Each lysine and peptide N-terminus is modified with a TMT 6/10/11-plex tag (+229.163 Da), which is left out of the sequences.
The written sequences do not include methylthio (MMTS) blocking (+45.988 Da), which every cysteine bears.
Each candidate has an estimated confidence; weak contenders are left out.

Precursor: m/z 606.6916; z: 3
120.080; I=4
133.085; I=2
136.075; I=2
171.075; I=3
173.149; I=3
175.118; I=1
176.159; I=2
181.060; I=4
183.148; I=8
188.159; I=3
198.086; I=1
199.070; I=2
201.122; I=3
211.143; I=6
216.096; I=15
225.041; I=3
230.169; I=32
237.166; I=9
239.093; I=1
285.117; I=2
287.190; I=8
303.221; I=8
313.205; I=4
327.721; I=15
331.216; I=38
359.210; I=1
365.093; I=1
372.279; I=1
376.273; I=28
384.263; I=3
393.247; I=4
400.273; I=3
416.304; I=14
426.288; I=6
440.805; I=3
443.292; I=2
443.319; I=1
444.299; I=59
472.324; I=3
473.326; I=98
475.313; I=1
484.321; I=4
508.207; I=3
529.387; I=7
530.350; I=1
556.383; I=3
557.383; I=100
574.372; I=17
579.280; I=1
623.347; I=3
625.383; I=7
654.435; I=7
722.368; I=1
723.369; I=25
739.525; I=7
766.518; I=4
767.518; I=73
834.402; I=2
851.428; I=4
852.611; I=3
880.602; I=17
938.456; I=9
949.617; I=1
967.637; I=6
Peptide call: TIIPLISQCTPK, very strong
Chemical formula: C76[13C]8H146N16[15N]2O21S2; Intensity explained: 85%; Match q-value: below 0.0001; Observed mass: 1817.053 Da
Fragment ions: [(557.383, "b3"), (473.326, "y2"), (767.518, "b5"), (444.299, "b2"), (331.216, "b1"), (230.169, "cleaved tag"), (376.273, "y1"), (723.369, "y4"), (574.372, "y3"), (880.602, "b6"), (216.096, "int. SQ"), (416.304, "a2"), (237.166, "y2++"), (938.456, "y6"), (303.221, "a1"), (183.148, "int. IP-CO"), (529.387, "a3"), (654.435, "b4"), (739.525, "a5"), (211.143, "int. IP"), (426.288, "b2-H2O"), (967.637, "b7"), (851.428, "y5"), (852.611, "a6"), (201.122, "int. IS"), (834.402, "y5-NH3"), (949.617, "b7-H2O"), (365.093, "int. SQC"), (198.086, "int. SQ-H2O")]

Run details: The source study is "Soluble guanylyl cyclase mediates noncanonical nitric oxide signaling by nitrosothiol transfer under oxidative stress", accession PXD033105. Organisms in this study: Mus musculus and Rattus norvegicus. The sample was digested using trypsin. Measured on Q Exactive HF.